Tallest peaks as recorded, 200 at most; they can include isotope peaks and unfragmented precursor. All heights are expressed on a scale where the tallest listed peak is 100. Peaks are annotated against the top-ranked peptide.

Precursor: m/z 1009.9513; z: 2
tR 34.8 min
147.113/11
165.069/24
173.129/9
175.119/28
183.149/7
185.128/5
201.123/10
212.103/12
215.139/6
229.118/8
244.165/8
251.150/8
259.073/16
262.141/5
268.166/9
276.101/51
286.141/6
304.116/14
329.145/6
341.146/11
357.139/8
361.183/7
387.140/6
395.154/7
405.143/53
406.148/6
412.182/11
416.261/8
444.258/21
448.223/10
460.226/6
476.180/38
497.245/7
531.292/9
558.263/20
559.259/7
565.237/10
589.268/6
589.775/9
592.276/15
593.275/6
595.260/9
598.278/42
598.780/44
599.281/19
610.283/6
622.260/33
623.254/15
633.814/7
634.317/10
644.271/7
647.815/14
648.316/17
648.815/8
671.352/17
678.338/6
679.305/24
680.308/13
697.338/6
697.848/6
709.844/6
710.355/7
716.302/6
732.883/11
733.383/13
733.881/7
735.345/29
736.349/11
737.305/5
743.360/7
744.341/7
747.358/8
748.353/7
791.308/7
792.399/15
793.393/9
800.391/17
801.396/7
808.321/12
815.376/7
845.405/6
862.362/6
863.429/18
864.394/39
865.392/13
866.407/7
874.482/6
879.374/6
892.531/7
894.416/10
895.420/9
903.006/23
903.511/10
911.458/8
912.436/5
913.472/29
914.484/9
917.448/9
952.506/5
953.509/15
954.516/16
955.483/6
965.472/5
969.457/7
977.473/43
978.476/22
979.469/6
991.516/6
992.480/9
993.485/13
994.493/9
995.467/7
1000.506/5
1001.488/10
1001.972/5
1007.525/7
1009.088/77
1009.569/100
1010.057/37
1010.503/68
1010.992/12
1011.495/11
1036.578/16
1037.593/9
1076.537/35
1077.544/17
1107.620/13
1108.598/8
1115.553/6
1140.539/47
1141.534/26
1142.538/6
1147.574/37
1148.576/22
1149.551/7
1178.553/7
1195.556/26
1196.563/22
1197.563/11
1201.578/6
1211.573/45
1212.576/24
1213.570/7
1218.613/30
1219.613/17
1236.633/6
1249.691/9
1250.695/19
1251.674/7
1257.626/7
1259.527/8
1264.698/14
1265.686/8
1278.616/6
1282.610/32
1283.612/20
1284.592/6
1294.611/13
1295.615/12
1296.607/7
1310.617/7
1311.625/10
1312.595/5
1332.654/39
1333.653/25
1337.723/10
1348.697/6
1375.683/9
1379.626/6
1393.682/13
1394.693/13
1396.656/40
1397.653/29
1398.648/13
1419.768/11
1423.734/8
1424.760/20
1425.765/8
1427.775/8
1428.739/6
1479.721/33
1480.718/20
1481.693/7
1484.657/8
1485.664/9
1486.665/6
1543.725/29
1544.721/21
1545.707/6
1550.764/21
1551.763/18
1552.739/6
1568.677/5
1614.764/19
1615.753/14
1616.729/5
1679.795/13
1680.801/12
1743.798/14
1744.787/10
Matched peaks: {"175.119": "y1", "212.103": "b2-CH4SO", "259.073": "b2-NH3", "276.101": "b2", "329.145": "internal-QEA", "341.146": "b3-CH4SO", "361.183": "y3", "387.140": "b3-H2O", "405.143": "b3", "406.148": "b3 M+1", "412.182": "b4-CH4SO", "476.180": "b4", "558.263": "y6-CH4SO", "565.237": "y5", "622.260": "y6", "623.254": "b5", "671.352": "y7-CH4SO", "735.345": "y7", "736.349": "y7 M+1", "791.308": "b7-NH3", "800.391": "y8-CH4SO", "801.396": "y8-CH4SO M+1", "808.321": "b7", "864.394": "y8", "865.392": "y8 M+1", "879.374": "b8", "913.472": "y9-CH4SO", "977.473": "y9", "978.476": "y9 M+1", "1076.537": "y10-CH4SO", "1077.544": "y10-CH4SO M+1", "1140.539": "y10", "1141.534": "y10 M+1", "1142.538": "y10 M+2", "1147.574": "y11-CH4SO", "1148.576": "y11-CH4SO M+1", "1211.573": "y11", "1212.576": "y11 M+1", "1213.570": "y11 M+2", "1218.613": "y12-CH4SO", "1219.613": "y12-CH4SO M+1", "1282.610": "y12", "1283.612": "y12 M+1", "1332.654": "y13-CH4SO", "1333.653": "y13-CH4SO M+1", "1379.626": "b12-H2O", "1396.656": "y13", "1397.653": "y13 M+1", "1398.648": "y13 M+2", "1479.721": "y14-CH4SO", "1480.718": "y14-CH4SO M+1", "1543.725": "y14", "1544.721": "y14 M+1", "1550.764": "y15-CH4SO", "1551.763": "y15-CH4SO M+1", "1614.764": "y15", "1679.795": "y16-CH4SO", "1680.801": "y16-CH4SO M+1", "1743.798": "y16", "1744.787": "y16 M+1"}
Interpretation: M(ox)QEAFNAAYLELGGM(ox)GER (confidence 99%)
Mods: oxidation on M1 and oxidation on M15
Formula: C85H131N23O30S2
Mass error: +0.3 ppm
Explained intensity: 45%
Residues whose order the peaks leave open: M1-Q2, G14-M15, G16-E17

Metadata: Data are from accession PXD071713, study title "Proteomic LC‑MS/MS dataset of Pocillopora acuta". Species sampled: Pocillopora acuta. Pools of 10 larvae extracted with TFA and neutralised with Tris, reduced (TCEP), alkylated (chloroacetamide), trypsin-digested and C18-desalted. NanoLC on CSH C18 with a 45 min gradient, Q Exactive HF, positive ESI, Top20 DDA. Sample details: material: whole larvae (pool of 10); time: stage 4 settler. The digestion used trypsin. For these measurements the instrument was Q Exactive HF and fragmentation was done by HCD.